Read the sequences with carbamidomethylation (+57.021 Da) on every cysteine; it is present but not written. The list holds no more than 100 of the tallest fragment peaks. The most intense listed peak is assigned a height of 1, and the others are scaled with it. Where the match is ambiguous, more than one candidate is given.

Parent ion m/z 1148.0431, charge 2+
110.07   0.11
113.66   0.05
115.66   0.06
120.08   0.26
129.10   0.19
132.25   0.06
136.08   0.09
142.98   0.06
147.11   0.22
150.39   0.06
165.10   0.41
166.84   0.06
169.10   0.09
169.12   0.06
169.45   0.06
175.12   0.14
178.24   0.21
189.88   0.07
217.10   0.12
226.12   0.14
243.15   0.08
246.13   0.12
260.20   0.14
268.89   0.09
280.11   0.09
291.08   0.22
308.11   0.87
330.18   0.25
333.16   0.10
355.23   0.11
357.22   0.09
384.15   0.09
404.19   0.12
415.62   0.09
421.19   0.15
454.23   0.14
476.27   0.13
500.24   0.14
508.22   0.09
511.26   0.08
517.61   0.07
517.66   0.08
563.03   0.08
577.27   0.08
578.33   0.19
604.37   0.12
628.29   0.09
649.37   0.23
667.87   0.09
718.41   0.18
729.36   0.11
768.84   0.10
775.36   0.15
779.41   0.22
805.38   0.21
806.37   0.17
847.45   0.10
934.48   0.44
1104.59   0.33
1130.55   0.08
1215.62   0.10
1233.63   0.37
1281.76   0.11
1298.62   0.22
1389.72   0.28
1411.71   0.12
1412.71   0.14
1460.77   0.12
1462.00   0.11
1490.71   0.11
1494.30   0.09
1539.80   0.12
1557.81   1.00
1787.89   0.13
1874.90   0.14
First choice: FCLSDDPAGVEGISENKSELK [firm]
Formula: C97H155N25O37S; Theoretical neutral mass: 2294.0736 Da; Precursor error: -0.9 ppm; Backbone bonds with an ion: 15 of 20; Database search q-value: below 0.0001; Measured neutral mass: 2294.072 Da; Order taken from the database: F1-C2, G9-V10, G12-I13, S18-E19
Assigned peaks:
  1557.81 y(15)
  308.11 b(2)
  934.48 y(8)
  1233.63 y(11)
  1104.59 y(10)
  1389.72 y(13)
  120.08 immonium F
  779.41 y(15) 2+
  147.11 y(1)
  129.10 y(1)-H2O
  718.41 y(6)
  421.19 b(3)
  1874.90 y(18)
  260.20 y(2)
  454.23 int(PAGVE)
  226.12 int(PAG)
  476.27 y(4)
  1460.77 y(14)
  1539.80 y(15)-H2O
  604.37 y(5)
  1215.62 y(11)-H2O
  847.45 y(7)
  508.22 b(4)
  169.10 int(PA)
  280.11 a(2)
  511.26 int(PAGVEG)
  243.15 int(NK)

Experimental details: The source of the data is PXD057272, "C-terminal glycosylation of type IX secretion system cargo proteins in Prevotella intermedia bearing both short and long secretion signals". The material is from Prevotella intermedia ATCC 25611 = DSM 20706. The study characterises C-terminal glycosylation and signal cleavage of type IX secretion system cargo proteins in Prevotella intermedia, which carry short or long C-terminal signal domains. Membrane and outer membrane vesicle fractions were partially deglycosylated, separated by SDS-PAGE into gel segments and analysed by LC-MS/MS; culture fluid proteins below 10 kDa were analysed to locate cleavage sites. Sample conditions: strain: ATCC 25611; medium: brain-heart infusion and tryptic soy broth with hemin, vitamin K and cysteine; time: 24 h growth. The digesting enzyme was trypsin. The experiment used Orbitrap Fusion Lumos as its mass spectrometer.